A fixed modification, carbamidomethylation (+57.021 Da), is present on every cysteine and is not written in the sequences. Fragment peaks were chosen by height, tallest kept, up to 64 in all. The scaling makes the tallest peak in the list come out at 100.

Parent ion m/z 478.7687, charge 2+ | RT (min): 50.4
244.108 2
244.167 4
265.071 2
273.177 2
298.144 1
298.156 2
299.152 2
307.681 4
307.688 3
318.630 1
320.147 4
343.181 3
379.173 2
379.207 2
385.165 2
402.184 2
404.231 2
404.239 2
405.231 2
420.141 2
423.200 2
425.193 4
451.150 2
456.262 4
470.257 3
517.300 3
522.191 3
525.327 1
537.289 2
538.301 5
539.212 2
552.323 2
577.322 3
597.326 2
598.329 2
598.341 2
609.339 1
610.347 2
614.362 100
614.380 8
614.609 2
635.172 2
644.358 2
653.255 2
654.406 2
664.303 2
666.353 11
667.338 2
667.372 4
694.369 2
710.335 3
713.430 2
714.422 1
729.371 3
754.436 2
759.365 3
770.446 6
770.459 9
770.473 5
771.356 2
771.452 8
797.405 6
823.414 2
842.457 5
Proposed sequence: WGVPITQR [95%]
PTMs: none; Precursor error: -1.2 ppm; Intensity explained: 44%; Bonds covered: 5 of 7; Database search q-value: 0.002; Termini: one end was not made by the enzyme; Order taken from the database: T6-R8
Assignments: 244.108 (b2), 307.681 (y5²⁺), 343.181 (b3), 404.231 (y3), 470.257 (parent-NH3²⁺), 517.300 (y4), 597.326 (y5-NH3), 614.362 (y5), 713.430 (y6), 770.446 (y7)

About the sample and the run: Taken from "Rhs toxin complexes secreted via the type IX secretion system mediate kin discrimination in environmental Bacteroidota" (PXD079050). This one is from Chryseobacterium nematophagum. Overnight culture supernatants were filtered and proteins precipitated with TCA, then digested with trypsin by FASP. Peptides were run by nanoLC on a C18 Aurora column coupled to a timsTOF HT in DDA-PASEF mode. Conditions of this sample: material: culture supernatant (secreted proteins); genotype: wild type; time: overnight culture; extract: TCA precipitation. The peptides result from digestion with trypsin. The data come from timsTOF HT.